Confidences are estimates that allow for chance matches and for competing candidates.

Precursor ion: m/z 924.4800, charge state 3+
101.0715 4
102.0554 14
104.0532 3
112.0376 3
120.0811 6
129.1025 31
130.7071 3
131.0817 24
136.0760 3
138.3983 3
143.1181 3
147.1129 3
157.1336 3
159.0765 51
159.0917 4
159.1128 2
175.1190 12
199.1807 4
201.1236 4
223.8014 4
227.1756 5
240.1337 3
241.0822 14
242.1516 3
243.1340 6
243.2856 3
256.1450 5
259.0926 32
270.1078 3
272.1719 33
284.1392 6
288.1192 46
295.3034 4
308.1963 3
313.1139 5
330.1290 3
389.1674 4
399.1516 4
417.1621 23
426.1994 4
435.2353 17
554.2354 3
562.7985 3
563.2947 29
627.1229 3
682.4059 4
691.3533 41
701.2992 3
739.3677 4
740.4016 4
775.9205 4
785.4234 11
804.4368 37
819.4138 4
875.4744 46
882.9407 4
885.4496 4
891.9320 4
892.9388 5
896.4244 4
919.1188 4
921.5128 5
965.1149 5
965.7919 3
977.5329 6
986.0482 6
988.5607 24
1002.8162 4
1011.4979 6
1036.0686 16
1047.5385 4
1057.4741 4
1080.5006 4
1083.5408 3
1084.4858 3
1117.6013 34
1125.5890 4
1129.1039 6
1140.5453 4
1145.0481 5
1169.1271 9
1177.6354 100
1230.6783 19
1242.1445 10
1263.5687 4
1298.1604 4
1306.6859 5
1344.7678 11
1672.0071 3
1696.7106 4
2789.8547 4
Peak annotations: y1 +R (175.1190), y2 +P (272.1719), y3 +Y (435.2353), y4 +Q (563.2947), y5 +Q (691.3533), y6 +L (804.4368), y7 +A (875.4744), y8 +L (988.5607), y9 +E (1117.6013), y10 +L (1230.6783), y15²⁺ (921.5128), y17²⁺ +TQ (1036.0686), y18²⁺ +W (1129.1039), y19²⁺ +P (1177.6354), y21²⁺ +EE (1306.6859), b2 +SA (159.0765), b3 +E (288.1192), b4 +E (417.1621), b15²⁺ (891.9320), y19-NH3²⁺ (1169.1271), y21-NH3²⁺ (1298.1604), b3-H2O (270.1078), b4-H2O (399.1516), a2 (131.0817), a4 (389.1674), int. LL-CO (199.1807), int. LL (227.1756), int. EE-H2O (241.0822), int. LQ (242.1516), int. LE (243.1340), int. PW-CO (256.1450), int. EE (259.0926), int. PW (284.1392), int. AEE (330.1290), immonium Q (101.0715), immonium E (102.0554), immonium Y (136.0760), immonium W (159.0917)
Sequence: SAEEPWTQNQQKLLELALQQYPR at M+1 90%
PTMs: none; Molecular formula: C123H192N34O39; Cleavages seen: 16 of 22; Protein match: DnaJ homolog subfamily C member 1 (DNAJC1, Q96KC8); Protein positions: 492-514; Protein's organism: Homo sapiens; Neutral mass: 2770.418 Da (M+1 peak); Residues whose order the peaks leave open: S1-A2, T7-Q8, N9-L13

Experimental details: Sampled organism(s): Homo sapiens. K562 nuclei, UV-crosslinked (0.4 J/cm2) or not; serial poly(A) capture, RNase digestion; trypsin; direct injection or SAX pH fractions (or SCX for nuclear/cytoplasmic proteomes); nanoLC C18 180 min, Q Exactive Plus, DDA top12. Sample details: strain: K562; material: cytoplasmic fraction; extract: total protein; method: nanoLC-MS/MS Q Exactive Plus, data-dependent. Enzyme: trypsin. Fragmented using HCD.